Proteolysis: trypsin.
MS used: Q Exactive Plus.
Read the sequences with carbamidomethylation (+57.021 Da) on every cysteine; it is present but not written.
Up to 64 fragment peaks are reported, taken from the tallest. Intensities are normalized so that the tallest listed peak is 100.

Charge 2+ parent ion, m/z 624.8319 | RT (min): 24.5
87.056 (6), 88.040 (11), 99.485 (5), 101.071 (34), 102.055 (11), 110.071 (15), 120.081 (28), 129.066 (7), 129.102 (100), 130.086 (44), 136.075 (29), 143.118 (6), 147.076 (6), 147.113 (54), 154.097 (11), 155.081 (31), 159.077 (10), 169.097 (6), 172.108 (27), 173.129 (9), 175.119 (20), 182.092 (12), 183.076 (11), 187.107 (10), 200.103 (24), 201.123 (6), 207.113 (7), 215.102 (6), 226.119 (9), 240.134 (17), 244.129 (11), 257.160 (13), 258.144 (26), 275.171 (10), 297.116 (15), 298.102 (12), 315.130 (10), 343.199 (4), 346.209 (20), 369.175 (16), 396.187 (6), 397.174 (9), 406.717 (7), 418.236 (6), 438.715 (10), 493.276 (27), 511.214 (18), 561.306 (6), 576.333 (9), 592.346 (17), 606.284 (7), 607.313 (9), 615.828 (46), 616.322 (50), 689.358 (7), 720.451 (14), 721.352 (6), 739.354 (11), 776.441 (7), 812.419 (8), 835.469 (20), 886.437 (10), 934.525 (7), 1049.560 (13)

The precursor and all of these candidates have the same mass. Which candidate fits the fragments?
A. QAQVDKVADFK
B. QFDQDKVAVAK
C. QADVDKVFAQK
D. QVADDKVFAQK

(C)

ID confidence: 0.99
Fragment assignments: [(88.04, "Imm-D"), (101.07, "a(1)"), (120.08, "Imm-F"), (129.10, "y(1)-18"), (130.09, "y(1)-17"), (147.11, "y(1)"), (172.11, "a(2)"), (182.09, "b(2)-18"), (183.08, "b(2)-17"), (187.11, "int DV-28"), (200.10, "b(2)"), (215.10, "int DV"), (244.13, "int DK"), (257.16, "y(2)-18"), (258.14, "y(2)-17"), (275.17, "y(2)"), (297.12, "b(3)-18"), (298.10, "b(3)-17"), (315.13, "b(3)"), (343.20, "int VDK"), (346.21, "y(3)"), (396.19, "b(4)-18"), (397.17, "b(4)-17"), (418.24, "y(7)(2+)"), (493.28, "y(4)"), (511.21, "b(5)-18"), (592.35, "y(5)"), (615.83, "p-18(2+)"), (616.32, "p-17(2+)"), (739.35, "b(7)-17"), (835.47, "y(7)"), (886.44, "b(8)-17"), (934.53, "y(8)"), (1049.56, "y(9)")]